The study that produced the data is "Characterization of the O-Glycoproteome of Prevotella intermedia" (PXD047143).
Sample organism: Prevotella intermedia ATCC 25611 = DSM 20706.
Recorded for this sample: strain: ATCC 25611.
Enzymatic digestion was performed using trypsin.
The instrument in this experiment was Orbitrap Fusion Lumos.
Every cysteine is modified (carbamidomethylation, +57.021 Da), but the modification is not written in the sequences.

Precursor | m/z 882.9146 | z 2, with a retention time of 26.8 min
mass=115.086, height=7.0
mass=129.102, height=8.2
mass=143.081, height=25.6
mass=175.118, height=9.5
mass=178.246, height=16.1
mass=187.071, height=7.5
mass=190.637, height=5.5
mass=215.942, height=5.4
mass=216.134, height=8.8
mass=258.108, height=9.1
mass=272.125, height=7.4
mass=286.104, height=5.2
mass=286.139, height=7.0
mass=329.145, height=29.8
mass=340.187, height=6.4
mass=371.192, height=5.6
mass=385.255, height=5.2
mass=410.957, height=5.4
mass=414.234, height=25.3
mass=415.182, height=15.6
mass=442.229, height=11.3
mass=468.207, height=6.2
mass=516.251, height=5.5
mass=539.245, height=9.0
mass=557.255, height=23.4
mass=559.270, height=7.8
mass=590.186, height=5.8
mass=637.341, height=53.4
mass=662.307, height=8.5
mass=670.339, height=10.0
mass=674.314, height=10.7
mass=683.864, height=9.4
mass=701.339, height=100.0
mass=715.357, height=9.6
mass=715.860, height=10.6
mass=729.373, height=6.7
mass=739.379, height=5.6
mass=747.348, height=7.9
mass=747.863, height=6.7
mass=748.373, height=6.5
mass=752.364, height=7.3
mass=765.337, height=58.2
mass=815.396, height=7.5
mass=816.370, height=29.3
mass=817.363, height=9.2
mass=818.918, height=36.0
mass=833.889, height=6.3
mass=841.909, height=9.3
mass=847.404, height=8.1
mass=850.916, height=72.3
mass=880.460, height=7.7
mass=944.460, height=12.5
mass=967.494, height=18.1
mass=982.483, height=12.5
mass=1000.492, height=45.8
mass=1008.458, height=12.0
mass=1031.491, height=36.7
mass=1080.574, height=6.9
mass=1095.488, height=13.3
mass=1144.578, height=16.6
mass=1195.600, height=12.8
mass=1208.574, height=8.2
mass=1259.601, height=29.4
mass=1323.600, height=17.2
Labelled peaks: 175.118 [y1] | 765.337 [y6] | 1008.458 [y8] | 1095.488 [y9] | 1208.574 [y10] | 1323.600 [y11] | 662.307 [y11 2+] | 847.404 [y15 2+] | 143.081 [b2] | 272.125 [b3] | 329.145 [b4] | 442.229 [b5] | 557.255 [b6] | 670.339 [b7] | 1000.492 [b10] | 701.339 [y6-CH4SO] | 816.370 [y7-CH4SO] | 944.460 [y8-CH4SO] | 1031.491 [y9-CH4SO] | 1144.578 [y10-CH4SO] | 1259.601 [y11-CH4SO] | 815.396 [y15-CH4SO 2+] | 539.245 [b6-H2O] | 982.483 [b10-H2O] | 115.086 [a2] | 414.234 [a5] | 850.916 [parent-CH4SO 2+] | 258.108 [int AEG] | 286.139 [int GID] | 371.192 [int AEGI] | 415.182 [int EGID]
Putative IDs: {"AAEGIDLSKDPM[+15.9949]AM[+15.9949]QR": "99%"}
Modifications: oxidation on M12 and oxidation on M14
Elemental formula: C71H121N21O27S2
Protein's organism: Prevotella intermedia
Measured neutral mass: 1763.815 Da